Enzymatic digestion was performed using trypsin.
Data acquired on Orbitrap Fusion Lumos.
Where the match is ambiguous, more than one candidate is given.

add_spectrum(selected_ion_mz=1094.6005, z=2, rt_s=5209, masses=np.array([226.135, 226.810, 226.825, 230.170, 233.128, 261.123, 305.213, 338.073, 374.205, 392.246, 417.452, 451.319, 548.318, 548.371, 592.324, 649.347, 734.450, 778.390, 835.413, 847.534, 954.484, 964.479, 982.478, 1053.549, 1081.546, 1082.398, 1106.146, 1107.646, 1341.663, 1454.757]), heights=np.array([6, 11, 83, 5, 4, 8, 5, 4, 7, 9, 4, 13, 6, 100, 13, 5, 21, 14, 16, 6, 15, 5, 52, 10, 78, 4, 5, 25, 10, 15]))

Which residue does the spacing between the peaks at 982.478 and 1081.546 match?
A residue mass of 99.068, that of valine (V), matches the observed gap of 99.068.

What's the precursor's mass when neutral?
Evaluating 2 × (m/z − 1.00728) gives 2187.186 Da.

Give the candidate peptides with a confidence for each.
(+304.21)-SAEGEGFVPYLWPK(+304.21), very high

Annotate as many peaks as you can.
y2 (548.371) | b8 (1081.546) | b7 (982.478) | y6 (1107.646) | y3 (734.450) | b6 (835.413) | a7 (954.484) | b11 (1454.757) | b5 (778.390) | y1 (451.319) | b3 (592.324) | b10 (1341.663) | a8 (1053.549) | b1 (392.246) | int. PY (261.123) | int. PYL (374.205) | y4 (847.534) | b4 (649.347) | whole tag (305.213) | int. PY-CO (233.128)

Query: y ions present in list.
y1, y2, y3, y4 and y6.